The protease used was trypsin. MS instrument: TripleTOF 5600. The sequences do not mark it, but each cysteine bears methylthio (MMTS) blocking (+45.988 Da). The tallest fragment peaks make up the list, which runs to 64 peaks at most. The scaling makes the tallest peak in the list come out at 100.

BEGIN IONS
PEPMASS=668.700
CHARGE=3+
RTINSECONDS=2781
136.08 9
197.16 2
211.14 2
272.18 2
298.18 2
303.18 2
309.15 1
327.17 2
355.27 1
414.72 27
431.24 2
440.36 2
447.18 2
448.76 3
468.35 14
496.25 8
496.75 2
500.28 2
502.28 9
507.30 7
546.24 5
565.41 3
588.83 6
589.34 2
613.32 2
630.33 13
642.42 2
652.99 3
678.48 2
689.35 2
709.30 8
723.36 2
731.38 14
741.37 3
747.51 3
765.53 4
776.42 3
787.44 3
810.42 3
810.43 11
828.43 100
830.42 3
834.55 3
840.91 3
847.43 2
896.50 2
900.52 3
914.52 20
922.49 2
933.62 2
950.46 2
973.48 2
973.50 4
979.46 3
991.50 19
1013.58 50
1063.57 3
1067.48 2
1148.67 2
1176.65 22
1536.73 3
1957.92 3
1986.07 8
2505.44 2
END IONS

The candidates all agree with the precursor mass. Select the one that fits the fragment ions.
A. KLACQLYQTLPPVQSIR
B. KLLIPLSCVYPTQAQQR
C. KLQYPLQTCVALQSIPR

Choice B (KLLIPLSCVYPTQAQQR). b and y ions that find a matching peak: 0 for A, 21 for B and 2 for C.

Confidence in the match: confident
Marked peaks:
y_7 828.43
b_9 1013.58
y_7 2+ 414.72
b_10 1176.65
b_8 914.52
y_8 991.50
y_6 731.38
b_4 468.35
y_5 630.33
y_4 502.28
imm(Y) 136.08
PLSCVY internal 709.30
y_8 2+ 496.25
b_9 2+ 507.30
b_10 2+ 588.83
PLSCV internal 546.24
b_7 765.53
y_13 1536.73
b_7-H2O 747.51
y_7-H2O 810.42
b_14 2+ 787.44
b_5 565.41
b_8-H2O 2+ 448.76
a_10 1148.67
y_3 431.24
a_4 440.36
b_10 2+ M+1 589.34
b_6 678.48
y_2 303.18
PLSC internal 447.18
y_8-H2O 973.48
IP internal 211.14
y_8 2+ M+1 496.75
y_5-NH3 613.32
PLS internal 298.18
b_8-H2O 896.50
b_3 355.27